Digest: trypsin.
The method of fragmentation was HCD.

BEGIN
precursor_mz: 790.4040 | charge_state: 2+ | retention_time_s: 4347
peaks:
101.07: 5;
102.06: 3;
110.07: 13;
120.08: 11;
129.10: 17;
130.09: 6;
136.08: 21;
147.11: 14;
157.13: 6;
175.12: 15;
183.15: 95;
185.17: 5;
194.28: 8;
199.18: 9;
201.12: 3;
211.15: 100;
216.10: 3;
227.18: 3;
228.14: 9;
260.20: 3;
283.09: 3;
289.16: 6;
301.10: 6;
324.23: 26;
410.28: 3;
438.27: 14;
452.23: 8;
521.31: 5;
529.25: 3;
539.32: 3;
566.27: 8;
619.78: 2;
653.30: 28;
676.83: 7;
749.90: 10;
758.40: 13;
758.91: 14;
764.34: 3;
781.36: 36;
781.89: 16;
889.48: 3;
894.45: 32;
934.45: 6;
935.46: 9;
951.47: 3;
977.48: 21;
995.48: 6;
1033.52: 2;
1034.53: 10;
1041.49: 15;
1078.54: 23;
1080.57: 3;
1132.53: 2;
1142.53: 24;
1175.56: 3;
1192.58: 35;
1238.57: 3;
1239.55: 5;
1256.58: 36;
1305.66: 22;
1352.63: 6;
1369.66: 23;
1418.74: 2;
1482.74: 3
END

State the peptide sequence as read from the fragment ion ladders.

Neutral precursor mass: 1578.793 Da, from m/z 790.4040 at charge 2+.

y fragments, read from the C-terminus, starting with one water and one proton (19.018):
y1 175.12: +156.10 = R
y2 289.16: +114.04 = N
y3 452.23: +163.07 = Y
y4 566.27: +114.04 = N
y5 653.30: +87.03 = S
y6 781.36: +128.06 = Q
y7 894.45: +113.09 = L/I
y8 1041.49: +147.04 = M(+15.99)
y9 1142.53: +101.04 = T
y10 1256.58: +114.05 = N
y11 1369.66: +113.08 = L/I
y12 1482.74: +113.08 = L/I
Between the last y ion and the whole peptide (MH+): 97.06 = P

b ladder from the N-terminus, baseline proton = 1.007:
b2 211.15: +210.14 = a mass that would fit L/I + P
b3 324.23: +113.08 = L/I
b4 438.27: +114.04 = N
b5 539.32: +101.05 = T

For the matched peptide, PLLNTM(+15.99)IQSNYNR, the calculated mass is 1578.782 Da. Note that the steps do not separate L from I.

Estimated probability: 0.99
Labelled peaks:
* 175.12 = y1
* 289.16 = y2
* 452.23 = y3
* 566.27 = y4
* 653.30 = y5
* 781.36 = y6
* 894.45 = y7
* 1041.49 = y8
* 1142.53 = y9
* 1256.58 = y10
* 1369.66 = y11
* 1482.74 = y12
* 211.15 = b2
* 324.23 = b3
* 438.27 = b4
* 539.32 = b5
* 764.34 = y6-NH3
* 977.48 = y8-CH4SO
* 1078.54 = y9-CH4SO
* 1192.58 = y10-CH4SO
* 1238.57 = y10-H2O
* 1239.55 = y10-NH3
* 619.78 = y10-H2O++
* 1305.66 = y11-CH4SO
* 1352.63 = y11-NH3
* 1418.74 = y12-CH4SO
* 521.31 = b5-H2O
* 183.15 = a2
* 410.28 = a4
* 758.40 = p-CH4SO++
* 781.89 = p-NH3++
* 199.18 = int LL-CO
* 216.10 = int NT
* 227.18 = int LL
* 228.14 = int LN
* 101.07 = imm Q
* 136.08 = imm Y
* 758.91 = p-CH4SO++ isotope